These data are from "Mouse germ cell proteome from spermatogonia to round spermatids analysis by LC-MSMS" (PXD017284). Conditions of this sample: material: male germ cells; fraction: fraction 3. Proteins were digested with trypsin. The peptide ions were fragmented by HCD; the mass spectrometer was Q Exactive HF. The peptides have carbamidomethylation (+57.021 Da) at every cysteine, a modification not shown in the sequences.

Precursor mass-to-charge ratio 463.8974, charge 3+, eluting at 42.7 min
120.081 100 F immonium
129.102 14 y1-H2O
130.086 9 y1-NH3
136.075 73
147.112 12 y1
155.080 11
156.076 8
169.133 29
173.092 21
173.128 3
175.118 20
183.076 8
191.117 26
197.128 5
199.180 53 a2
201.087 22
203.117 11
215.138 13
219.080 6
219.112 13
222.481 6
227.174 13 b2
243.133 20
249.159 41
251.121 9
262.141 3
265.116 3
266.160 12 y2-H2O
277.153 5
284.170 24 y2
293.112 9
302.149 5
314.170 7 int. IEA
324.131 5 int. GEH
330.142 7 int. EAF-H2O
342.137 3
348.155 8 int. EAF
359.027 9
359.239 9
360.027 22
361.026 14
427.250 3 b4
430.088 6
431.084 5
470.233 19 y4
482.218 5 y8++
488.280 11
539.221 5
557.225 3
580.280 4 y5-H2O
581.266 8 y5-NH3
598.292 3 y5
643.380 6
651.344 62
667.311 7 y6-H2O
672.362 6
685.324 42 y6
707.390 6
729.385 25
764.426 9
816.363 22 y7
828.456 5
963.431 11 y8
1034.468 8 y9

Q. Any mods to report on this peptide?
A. None.

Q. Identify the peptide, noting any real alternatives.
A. IIEAFMSQGEHK
Certainty: 0.99
Probably co-isolated: YLYEIAR, charge 2, m/z 464.25; its peaks: y1 175.118, b2 277.153, y3 359.239, y4 488.280, y5 651.344, y6 764.426